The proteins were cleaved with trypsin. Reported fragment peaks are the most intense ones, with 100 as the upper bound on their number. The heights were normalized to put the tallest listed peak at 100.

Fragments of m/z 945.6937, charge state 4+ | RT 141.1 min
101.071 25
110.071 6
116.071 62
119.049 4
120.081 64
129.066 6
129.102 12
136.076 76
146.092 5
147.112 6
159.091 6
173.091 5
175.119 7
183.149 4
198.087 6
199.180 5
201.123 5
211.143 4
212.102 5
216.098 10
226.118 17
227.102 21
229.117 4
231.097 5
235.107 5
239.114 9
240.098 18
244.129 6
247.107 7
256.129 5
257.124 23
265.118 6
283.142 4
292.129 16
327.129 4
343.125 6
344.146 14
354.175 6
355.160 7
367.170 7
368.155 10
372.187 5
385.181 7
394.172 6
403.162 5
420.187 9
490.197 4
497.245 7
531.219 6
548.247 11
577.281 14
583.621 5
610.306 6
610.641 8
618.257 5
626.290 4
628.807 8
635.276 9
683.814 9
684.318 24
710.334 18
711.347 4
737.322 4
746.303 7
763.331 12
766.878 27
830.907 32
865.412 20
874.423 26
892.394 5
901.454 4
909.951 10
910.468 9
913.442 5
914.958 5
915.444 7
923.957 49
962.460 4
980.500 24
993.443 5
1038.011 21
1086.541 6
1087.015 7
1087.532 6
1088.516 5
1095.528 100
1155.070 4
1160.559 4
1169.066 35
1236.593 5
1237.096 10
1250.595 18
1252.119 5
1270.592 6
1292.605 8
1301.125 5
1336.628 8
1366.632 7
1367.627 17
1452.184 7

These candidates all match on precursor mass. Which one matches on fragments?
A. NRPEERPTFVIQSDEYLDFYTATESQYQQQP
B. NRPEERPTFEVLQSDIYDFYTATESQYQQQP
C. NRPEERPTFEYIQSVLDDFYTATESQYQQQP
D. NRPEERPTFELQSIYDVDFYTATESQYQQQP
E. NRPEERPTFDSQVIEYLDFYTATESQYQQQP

Best fit: C
Ion types: b and y; matched: 12 for A, 13 for B, 18 for C, 13 for D and 12 for E.

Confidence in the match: 0.99
Fragment ions: Q immonium at 101.071 | y1 at 116.071 | F immonium at 120.081 | Y immonium at 136.076 | int. TA at 173.091 | int. QS-H2O at 198.087 | int. LD-CO at 201.123 | int. QS at 216.098 | y2-H2O at 226.118 | y2-NH3 at 227.102 | int. LD at 229.117 | int. TE at 231.097 | y2 at 244.129 | int. YT-H2O at 247.107 | int. QQ at 257.124 | int. YT at 265.118 | int. QY at 292.129 | int. LDD at 344.146 | y3-H2O at 354.175 | y3-NH3 at 355.160 | y3 at 372.187 | int. QQQ at 385.181 | int. QYQ at 420.187 | b4 at 497.245 | int. QYQQ at 548.247 | b5 at 626.290 | b10²⁺ at 628.807 | b11²⁺ at 710.334 | b12²⁺ at 766.878 | b13²⁺ at 830.907 | b14-H2O²⁺ at 865.412 | b14²⁺ at 874.423 | b15-H2O²⁺ at 914.958 | b15-NH3²⁺ at 915.444 | b15²⁺ at 923.957 | b8 at 980.500 | b17²⁺ at 1038.011 | b18-NH3²⁺ at 1087.015 | b18²⁺ at 1095.528 | b19-NH3²⁺ at 1160.559 | b19²⁺ at 1169.066 | b20²⁺ at 1250.595 | b21-NH3²⁺ at 1292.605 | b21²⁺ at 1301.125 | b22²⁺ at 1336.628